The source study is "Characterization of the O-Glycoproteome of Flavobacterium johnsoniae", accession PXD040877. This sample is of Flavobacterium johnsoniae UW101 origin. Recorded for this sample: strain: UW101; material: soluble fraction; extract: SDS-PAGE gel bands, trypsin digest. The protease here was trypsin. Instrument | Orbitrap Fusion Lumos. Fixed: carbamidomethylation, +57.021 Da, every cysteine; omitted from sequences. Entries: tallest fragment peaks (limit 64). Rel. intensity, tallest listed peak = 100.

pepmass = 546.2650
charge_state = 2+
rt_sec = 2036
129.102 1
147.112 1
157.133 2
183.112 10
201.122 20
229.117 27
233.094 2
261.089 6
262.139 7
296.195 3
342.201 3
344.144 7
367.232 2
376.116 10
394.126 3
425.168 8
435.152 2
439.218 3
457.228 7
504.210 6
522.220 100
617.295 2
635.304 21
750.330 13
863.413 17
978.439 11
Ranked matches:
- LDLDIPM(diox)DK (prob. 0.90)
PTMs: dioxidation on M7
Calculated mass: 1090.5216 Da
Share of listed intensity explained: 93%
Backbone bonds with an ion: 8 of 8
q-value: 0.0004
Protein: DNA-directed RNA polymerase subunit beta (rpoB, A5FIJ3)
Organism: Flavobacterium johnsoniae
Neutral mass: 1090.515 Da
Order not shown by the fragments: none
Labelled peaks:
147.11  y1
262.14  y2
425.17  y3
522.22  y4
635.30  y5
750.33  y6
863.41  y7
978.44  y8
229.12  b2
342.20  b3
457.23  b4
129.10  y1-H2O
504.21  y4-H2O
617.30  y5-H2O
439.22  b4-H2O
201.12  a2
233.09  int PM(diox)-CO
261.09  int PM(diox)
344.14  int DLD
376.12  int PM(diox)D